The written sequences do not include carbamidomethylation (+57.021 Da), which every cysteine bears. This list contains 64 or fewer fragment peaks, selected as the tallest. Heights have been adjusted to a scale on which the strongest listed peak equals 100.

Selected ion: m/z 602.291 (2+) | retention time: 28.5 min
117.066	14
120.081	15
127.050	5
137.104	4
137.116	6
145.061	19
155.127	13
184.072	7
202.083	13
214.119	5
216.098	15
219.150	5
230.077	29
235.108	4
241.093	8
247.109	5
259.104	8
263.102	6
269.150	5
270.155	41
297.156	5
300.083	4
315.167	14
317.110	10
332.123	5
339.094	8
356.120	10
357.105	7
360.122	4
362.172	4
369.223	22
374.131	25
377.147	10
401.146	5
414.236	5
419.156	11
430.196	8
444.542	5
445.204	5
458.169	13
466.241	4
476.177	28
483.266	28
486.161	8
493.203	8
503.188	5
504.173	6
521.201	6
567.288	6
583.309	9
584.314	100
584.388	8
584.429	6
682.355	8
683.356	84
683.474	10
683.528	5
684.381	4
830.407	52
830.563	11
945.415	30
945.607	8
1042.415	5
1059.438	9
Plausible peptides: {"GSNDFVTNVDK[Label:13C(6)15N(2)]": "secure, 99%"}
Modifications: a heavy SILAC label on K11 | Calculated mass: 1202.5659 Da | Share of listed intensity explained: 57% | Bond coverage: 9 of 10 | Protein: Nus factor SuhB (suhB, P0ADG6) | Position in protein: 35-45 | Neutral mass: 1202.567 Da
Peak identities: y1 at 155.13, y2 at 270.16, y3 at 369.22, y4 at 483.27, y5 at 584.31, b2 at 145.06, b3 at 259.10, b4 at 374.13, b5 at 521.20, y1-H2O at 137.12, y4-NH3 at 466.24, y5-NH3 at 567.29, b2-H2O at 127.05, b3-H2O at 241.09, b4-H2O at 356.12, b4-NH3 at 357.11, b5-H2O at 503.19, b5-NH3 at 504.17, a2 at 117.07, a5 at 493.20, SN-H2O internal at 184.07, SN internal at 202.08, NV internal at 214.12, TN internal at 216.10, ND internal at 230.08, DF-CO internal at 235.11, DF internal at 263.10, VTN-H2O internal at 297.16, VTN internal at 315.17, SND internal at 317.11, DFV internal at 362.17, NDF internal at 377.15, VTNV internal at 414.24, TNVD internal at 430.20, imm(F) at 120.08

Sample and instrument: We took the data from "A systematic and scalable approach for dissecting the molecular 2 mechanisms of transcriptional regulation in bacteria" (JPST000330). Species of origin: Escherichia coli. Protease used: trypsin. Instrument: LTQ Orbitrap Elite (fragmentation by HCD).